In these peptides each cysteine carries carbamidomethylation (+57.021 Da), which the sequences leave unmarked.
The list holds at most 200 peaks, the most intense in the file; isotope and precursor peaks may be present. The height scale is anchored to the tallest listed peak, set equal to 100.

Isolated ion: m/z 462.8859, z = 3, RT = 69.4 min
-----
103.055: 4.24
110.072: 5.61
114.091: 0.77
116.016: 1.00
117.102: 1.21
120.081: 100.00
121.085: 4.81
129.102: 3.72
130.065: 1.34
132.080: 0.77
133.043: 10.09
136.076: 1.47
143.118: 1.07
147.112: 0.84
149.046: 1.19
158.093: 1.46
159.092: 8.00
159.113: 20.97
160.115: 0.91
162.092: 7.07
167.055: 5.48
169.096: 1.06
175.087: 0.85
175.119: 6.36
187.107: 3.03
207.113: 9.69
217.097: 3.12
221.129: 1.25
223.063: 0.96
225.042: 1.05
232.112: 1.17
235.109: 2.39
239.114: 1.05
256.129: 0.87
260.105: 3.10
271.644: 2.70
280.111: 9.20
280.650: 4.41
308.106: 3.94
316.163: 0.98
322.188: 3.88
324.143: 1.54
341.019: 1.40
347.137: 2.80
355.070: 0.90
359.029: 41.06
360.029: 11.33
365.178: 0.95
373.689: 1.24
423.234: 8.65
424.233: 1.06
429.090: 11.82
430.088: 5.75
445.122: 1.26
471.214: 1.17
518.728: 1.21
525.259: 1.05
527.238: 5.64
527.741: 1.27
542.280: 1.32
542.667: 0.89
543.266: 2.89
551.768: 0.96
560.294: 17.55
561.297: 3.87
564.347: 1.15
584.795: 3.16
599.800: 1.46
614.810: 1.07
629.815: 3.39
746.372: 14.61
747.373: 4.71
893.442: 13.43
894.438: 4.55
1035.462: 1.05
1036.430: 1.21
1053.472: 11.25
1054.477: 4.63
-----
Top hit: FSVCFWHTFR (0.99)
Theoretical neutral mass: 1385.6339 Da; Intensity explained: 72%; Bond coverage: 8 of 9; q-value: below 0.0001; Taxon: Dreissena polymorpha; Observed mass: 1385.636 Da; Residues whose order the peaks leave open: F1-S2
Assigned peaks:
immonium H: 110.072
immonium F: 120.081
immonium F isotope: 121.085
immonium C(cam): 133.043
y1-NH3: 158.093
immonium W: 159.092
internal-SV-CO: 159.113
internal-SV-CO isotope: 160.115
internal-SV-H2O: 169.096
y1: 175.119
internal-SV: 187.107
a2: 207.113
b2-H2O: 217.097
internal-VC-CO: 232.112
b2: 235.109
internal-HT: 239.114
internal-VC: 260.105
y4-H2O^2+: 271.644
internal-CF-CO: 280.111
y4^2+: 280.650
internal-CF: 308.106
b3-H2O: 316.163
y2: 322.188
internal-WH: 324.143
internal-SVC: 347.137
y5-NH3^2+: 365.178
y5^2+: 373.689
y3: 423.234
internal-FWH: 471.214
y7-NH3^2+: 518.728
y7^2+: 527.238
y7^2+ isotope: 527.741
y4-H2O: 542.280
y4-NH3: 543.266
y4: 560.294
y4 isotope: 561.297
y5: 746.372
y5 isotope: 747.373
y6: 893.442
y6 isotope: 894.438
y7-H2O: 1035.462
y7: 1053.472
y7 isotope: 1054.477

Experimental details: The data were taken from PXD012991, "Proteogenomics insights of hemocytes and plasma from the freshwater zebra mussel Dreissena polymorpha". Organism of origin: Dreissena polymorpha. The protein sample was treated with trypsin for digestion. Recorded on Q Exactive.